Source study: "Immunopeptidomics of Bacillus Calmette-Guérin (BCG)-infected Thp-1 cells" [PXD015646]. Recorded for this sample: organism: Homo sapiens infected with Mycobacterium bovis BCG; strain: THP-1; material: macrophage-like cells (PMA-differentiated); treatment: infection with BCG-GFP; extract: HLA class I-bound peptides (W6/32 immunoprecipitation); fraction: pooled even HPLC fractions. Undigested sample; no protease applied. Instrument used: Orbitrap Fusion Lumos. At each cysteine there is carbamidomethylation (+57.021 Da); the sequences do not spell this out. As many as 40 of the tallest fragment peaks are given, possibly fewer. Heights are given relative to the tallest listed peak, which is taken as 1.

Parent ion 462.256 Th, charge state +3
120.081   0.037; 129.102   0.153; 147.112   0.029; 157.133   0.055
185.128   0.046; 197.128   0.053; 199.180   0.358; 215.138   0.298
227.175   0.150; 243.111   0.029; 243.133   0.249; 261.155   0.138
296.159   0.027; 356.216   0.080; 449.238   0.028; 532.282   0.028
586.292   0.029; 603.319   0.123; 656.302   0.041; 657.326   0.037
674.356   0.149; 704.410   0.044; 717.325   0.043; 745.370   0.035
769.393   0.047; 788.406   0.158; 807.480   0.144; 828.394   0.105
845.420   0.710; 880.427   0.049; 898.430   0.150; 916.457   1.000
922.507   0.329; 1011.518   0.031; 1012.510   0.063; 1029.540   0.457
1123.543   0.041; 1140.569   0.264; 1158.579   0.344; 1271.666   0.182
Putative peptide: ILELAGNAARDNK
How sure: 99%
Formula: C58H101N19O20
Monoisotopic mass: 1383.7470 Da
Explained intensity: 82%
Backbone bonds with an ion: 11 of 12
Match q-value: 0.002
Precursor neutral mass: 1383.746 Da
Assigned peaks: y_1-H2O+ 129.102, y_1+ 147.112, int. LA-CO 157.133, int. LA 185.128, a_2+ 199.180, int. LE-CO 215.138, b_2+ 227.175, int. LE 243.133, y_2+ 261.155, b_3+ 356.216, y_4+ 532.282, y_5-NH3+ 586.292, y_5+ 603.319, y_6-NH3+ 657.326, y_6+ 674.356, y_7+ 788.406, y_8-NH3+ 828.394, y_8+ 845.420, y_9+ 916.457, y_10-NH3+ 1012.510, y_10+ 1029.540, y_11-H2O+ 1140.569, y_11+ 1158.579, y_12+ 1271.666